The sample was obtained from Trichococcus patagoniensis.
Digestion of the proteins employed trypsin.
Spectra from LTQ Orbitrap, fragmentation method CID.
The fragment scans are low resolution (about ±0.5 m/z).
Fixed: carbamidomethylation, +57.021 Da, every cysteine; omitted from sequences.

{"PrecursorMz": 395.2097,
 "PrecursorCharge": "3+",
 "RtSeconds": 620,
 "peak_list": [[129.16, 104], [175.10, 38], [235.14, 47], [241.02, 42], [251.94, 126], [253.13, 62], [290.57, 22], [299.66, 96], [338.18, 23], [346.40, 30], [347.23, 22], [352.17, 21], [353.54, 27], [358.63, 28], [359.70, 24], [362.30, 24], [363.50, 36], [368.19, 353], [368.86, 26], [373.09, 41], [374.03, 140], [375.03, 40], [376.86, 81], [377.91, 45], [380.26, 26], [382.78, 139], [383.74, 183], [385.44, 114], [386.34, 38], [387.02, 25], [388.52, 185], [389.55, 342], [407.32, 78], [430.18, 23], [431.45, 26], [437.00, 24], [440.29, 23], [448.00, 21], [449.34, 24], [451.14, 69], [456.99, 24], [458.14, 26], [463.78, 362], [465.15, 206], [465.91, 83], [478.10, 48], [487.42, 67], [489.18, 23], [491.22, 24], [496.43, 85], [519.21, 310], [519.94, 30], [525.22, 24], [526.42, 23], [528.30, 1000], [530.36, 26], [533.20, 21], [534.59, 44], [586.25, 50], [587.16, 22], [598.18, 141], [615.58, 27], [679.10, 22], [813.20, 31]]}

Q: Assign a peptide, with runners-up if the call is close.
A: KEISKFM[+15.9949]ER (confidence 99%)

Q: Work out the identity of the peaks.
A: 175.10 = y1+ | 299.66 = y4++ | 389.55 = parent-H2O+++ | 407.32 = y6++ | 451.14 = y3+ | 458.14 = b4+ | 463.78 = y7++ | 496.43 = b8-H2O++ | 519.21 = y8-H2O++ | 528.30 = y8++ | 586.25 = b5+ | 587.16 = b5+ M+1 | 598.18 = y4+ | 813.20 = y6+

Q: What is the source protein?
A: Aminotransferase (C8U37_1308, A0A2T5I8U2), residues 72 to 80.

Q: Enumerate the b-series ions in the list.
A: b4 and b5.